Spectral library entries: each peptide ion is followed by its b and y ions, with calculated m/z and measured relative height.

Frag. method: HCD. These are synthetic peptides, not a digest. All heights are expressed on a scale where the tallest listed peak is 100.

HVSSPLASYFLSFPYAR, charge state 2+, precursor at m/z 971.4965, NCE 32
175.12	13	y1
237.13	100	b2
324.17	11	b3
411.20	19	b4
506.27	18	y4
692.37	5	b7
740.37	5	y6
1000.53	5	y8
1250.62	16	y10
1321.66	6	y11
1434.74	6	y12
1531.79	26	y13
1618.83	6	y14
1705.86	34	y15

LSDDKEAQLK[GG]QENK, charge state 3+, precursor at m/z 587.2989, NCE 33
147.11	7	y1
201.12	17	b2
261.16	19	y2
380.70	3	y5++
390.20	12	y3
431.18	2	b4
437.24	5	y6++
444.21	3	b8++
518.26	26	y4
536.79	2	y8++
665.36	13	y10++
688.31	6	b6
722.87	19	y11++
759.35	9	b7
760.39	38	y5
780.39	36	y12++
807.39	2	b13++
823.90	100	y13++
873.48	24	y6
887.41	17	b8
1000.49	5	b9
1001.54	11	y7
1072.57	19	y8
1201.62	12	y9

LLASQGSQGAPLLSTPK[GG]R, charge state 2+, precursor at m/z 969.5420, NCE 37
175.12	12	y1
227.18	28	b2
298.21	8	b3
385.24	2	b4
513.30	2	b5
514.31	26	y3
615.36	10	y4
702.39	29	y5
815.47	20	y6
928.56	5	y7
1025.61	100	y8
1096.65	13	y9
1153.67	39	y10
1281.73	14	y11
1368.76	12	y12
1425.78	32	y13
1553.84	3	y14
1640.87	5	y15
1711.91	2	y16

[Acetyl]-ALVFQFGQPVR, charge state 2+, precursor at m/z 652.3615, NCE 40
175.12	28	y1
227.14	100	b2
274.19	2	y2
326.21	42	b3
371.24	41	y3
473.28	4	b4
499.30	6	y4
539.30	2	y9++
556.32	33	y5
703.39	42	y6
831.45	28	y7
978.52	55	y8
1077.58	7	y9

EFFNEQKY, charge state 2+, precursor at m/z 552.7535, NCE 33
182.08	78	y1
277.12	57	b2
310.18	100	y2
414.70	6	y6++
424.19	4	b3
438.23	25	y3
567.28	31	y4
667.27	5	b5
681.32	82	y5
828.39	93	y6
975.46	9	y7

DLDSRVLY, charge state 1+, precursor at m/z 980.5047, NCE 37
182.08	2	y1
229.12	20	b2
295.17	5	y2
344.15	21	b3
431.18	7	b4
550.33	3	y4
587.28	24	b5
637.37	100	y5
686.35	5	b6
752.39	3	y6
799.43	4	b7
865.48	17	y7

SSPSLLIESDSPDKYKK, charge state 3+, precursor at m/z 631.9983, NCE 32
147.11	38	y1
175.07	59	b2
272.12	2	b3
275.21	12	y2
283.69	3	y4++
359.16	2	b4
389.73	12	y6++
433.24	35	y7++
438.27	11	y3
490.76	3	y8++
534.27	18	y9++
566.37	18	y4
598.79	27	y10++
655.34	55	y11++
681.39	5	y5
711.88	59	y12++
768.42	50	y13++
778.45	26	y6
811.94	74	y14++
860.46	100	y15++
865.48	29	y7
874.44	2	b16++
980.50	11	y8
1067.54	32	y9
1196.58	39	y10
1309.66	18	y11
1422.75	6	y12